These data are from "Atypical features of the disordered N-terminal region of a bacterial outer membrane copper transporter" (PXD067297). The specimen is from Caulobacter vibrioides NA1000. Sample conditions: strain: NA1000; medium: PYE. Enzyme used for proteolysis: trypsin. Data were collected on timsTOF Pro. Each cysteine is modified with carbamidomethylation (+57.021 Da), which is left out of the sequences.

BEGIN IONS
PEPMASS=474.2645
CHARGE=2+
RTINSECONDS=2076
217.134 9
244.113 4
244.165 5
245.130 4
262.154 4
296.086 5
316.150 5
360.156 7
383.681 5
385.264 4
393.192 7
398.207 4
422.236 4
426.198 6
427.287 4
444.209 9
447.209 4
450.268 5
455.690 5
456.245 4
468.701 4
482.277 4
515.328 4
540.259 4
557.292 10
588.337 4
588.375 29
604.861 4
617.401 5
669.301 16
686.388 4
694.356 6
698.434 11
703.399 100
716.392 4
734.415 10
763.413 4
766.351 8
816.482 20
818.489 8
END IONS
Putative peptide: MIDLSQIK, probability 0.85 / anything else, probability 0.15
PTMs: none | Calculated monoisotopic mass: 946.5158 Da | Mass error: -1.4 ppm | Intensity explained: 51% | Bond coverage: 3 of 7 | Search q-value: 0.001 | Species: Caulobacter vibrioides | Residues whose order the peaks leave open: L4-K8
Marked peaks: y5 (588.38), y6 (703.40), y7 (816.48), b2 (245.13), b3 (360.16), a2 (217.13), int. DLS (316.15), int. DLSQ (444.21)